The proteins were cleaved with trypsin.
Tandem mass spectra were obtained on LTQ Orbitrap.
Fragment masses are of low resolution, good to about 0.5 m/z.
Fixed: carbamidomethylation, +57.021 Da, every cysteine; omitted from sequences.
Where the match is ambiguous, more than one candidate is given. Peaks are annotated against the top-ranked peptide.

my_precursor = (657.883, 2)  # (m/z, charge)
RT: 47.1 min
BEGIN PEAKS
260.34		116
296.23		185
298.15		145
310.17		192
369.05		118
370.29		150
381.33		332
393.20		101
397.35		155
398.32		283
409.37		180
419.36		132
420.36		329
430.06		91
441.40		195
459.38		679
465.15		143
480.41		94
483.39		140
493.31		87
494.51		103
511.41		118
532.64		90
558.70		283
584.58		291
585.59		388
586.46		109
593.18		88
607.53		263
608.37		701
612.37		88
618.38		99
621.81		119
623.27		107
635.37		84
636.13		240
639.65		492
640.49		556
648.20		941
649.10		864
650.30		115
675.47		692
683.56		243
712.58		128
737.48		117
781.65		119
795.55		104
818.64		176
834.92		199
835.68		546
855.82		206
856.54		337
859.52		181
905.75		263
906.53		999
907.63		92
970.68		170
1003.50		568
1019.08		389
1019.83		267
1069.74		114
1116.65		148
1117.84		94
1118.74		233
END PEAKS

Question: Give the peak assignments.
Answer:
  675.47 y6
  835.68 y7
  906.53 y8
  1118.74 y10
  608.37 y11++
  296.23 b3
  409.37 b4
  480.41 b5
  640.49 b6
  737.48 b7
  381.33 a4
  907.63 y8 isotope

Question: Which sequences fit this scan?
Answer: VPVIACPLPSQK(+6.02) - 0.99

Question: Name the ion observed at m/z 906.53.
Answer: It is y8 at m/z 906.53: the last 8 residues (ACPLPSQK), charge 1+.